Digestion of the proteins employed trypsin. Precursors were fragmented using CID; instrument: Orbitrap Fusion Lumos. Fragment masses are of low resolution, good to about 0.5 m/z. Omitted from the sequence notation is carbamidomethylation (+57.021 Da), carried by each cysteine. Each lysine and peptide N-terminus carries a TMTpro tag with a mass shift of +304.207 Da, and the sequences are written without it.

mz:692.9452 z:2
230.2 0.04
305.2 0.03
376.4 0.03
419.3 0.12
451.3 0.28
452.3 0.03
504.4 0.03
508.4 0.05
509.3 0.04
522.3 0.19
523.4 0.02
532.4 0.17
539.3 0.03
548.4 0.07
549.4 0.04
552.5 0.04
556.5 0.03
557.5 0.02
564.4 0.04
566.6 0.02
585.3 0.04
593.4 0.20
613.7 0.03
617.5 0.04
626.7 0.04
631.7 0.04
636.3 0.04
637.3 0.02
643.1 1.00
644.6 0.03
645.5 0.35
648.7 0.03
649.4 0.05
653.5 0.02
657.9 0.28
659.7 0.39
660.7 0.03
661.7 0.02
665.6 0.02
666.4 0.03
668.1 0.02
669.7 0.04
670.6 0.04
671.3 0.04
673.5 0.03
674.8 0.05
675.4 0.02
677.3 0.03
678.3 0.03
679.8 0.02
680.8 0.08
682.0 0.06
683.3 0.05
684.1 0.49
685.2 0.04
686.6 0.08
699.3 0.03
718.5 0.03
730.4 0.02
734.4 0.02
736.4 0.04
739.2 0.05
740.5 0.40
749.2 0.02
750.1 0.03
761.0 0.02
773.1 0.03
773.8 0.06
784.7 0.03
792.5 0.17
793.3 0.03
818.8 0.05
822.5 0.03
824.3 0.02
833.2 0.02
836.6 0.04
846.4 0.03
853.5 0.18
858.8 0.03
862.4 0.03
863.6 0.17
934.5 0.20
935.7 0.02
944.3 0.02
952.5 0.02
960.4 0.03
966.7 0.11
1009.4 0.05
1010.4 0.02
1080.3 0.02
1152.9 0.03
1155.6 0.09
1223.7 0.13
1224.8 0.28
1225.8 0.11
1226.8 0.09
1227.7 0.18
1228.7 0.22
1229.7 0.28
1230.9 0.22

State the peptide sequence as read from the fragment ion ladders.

The precursor sits at m/z 692.9452 with charge 2+, so the neutral mass is 1383.876 Da.

y ladder as read from the C-terminus, with water plus a proton (19.018) as the base:
y1 451.3: +432.3 = K(+304.21)
y2 522.3: +71.0 = A
y3 593.4: +71.1 = A
y4 740.5: +147.1 = F
y5 853.5: +113.0 = L/I
y6 966.7: +113.2 = L/I
Remainder from the last y ion to MH+: 418.2 = N with the terminal +304.21

In the b series, reading runs from the N-terminus and begins at a proton (1.007):
b1 419.3: +418.3 = N with the terminal +304.21
b2 532.4: +113.1 = L/I
b3 645.5: +113.1 = L/I
b4 792.5: +147.0 = F
b5 863.6: +71.1 = A
b6 934.5: +70.9 = A
How far from the last b ion to MH+ minus water? 432.4 = K(+304.21)

The matching peptide is NLLFAAK; 1383.874 Da is its calculated mass. Caveat: nothing in these steps tells L from I.

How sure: secure, 99%
Ion assignments:
  419.3 b1
  451.3 y1
  452.3 y1 isotope
  522.3 y2
  523.4 y2 isotope
  532.4 b2
  593.4 y3
  617.5 a3
  645.5 b3
  684.1 prec-H2O++
  740.5 y4
  792.5 b4
  793.3 b4 isotope
  836.6 y5-NH3
  853.5 y5
  863.6 b5
  934.5 b6
  966.7 y6